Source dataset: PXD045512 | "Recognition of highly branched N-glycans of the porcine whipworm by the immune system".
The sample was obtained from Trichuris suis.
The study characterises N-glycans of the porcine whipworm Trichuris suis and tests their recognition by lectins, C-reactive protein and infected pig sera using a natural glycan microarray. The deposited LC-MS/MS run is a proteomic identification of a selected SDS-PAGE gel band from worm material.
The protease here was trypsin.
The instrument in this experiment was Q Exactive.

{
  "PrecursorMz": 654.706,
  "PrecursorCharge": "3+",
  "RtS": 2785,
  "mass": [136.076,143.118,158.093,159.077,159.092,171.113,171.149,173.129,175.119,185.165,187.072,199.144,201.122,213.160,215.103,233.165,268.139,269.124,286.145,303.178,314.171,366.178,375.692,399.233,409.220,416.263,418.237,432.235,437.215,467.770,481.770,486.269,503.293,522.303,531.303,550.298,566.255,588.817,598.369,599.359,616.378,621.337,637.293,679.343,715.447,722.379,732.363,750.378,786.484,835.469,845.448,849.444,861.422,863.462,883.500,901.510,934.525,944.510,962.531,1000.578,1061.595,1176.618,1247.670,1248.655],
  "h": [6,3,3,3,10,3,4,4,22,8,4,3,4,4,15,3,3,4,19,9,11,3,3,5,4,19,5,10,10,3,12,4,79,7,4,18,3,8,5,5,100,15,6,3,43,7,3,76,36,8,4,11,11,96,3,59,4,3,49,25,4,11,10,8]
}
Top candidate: LADHLAEIVVDAVLSIQR
ID confidence: 0.99
PTMs: none
Formula: C87H148N24O27
Bond coverage: 14 of 17
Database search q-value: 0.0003
Source protein: T-complex protein 1, zeta subunit (M513_00736, A0A085N6P5)
Organism: Trichuris suis
Precursor neutral mass: 1961.096 Da
Fragment annotation: y5 616.378 | b8 863.462 | y4 503.293 | b7 750.378 | y8 901.510 | b9 962.531 | y6 715.447 | y7 786.484 | y9 1000.578 | y1 175.119 | y3 416.263 | b5 550.298 | b6 621.337 | internal VD 215.103 | b9²⁺ 481.770 | internal LAE 314.171 | b11 1176.618 | b4 437.215 | b8²⁺ 432.235 | b12 1247.670 | y2 303.178 | a8 835.469 | internal IV-CO 185.165 | b11²⁺ 588.817 | a7 722.379 | b10-H2O²⁺ 522.303 | y3-NH3 399.233 | y5-H2O 598.369 | y4-NH3 486.269 | a4 409.220 | internal IV 213.160 | internal AD 187.072 | internal LS 201.122 | internal LS-CO 173.129 | b10 1061.595 | b10²⁺ 531.303 | b8-H2O 845.448 | internal VV-CO 171.149 | internal AD-CO 159.077 | internal AV 171.113 | b7-H2O 732.363 | internal AV-CO 143.118 | b7²⁺ 375.692 | y1-NH3 158.093 | internal VV 199.144 | y8-H2O 883.500 | internal DHL 366.178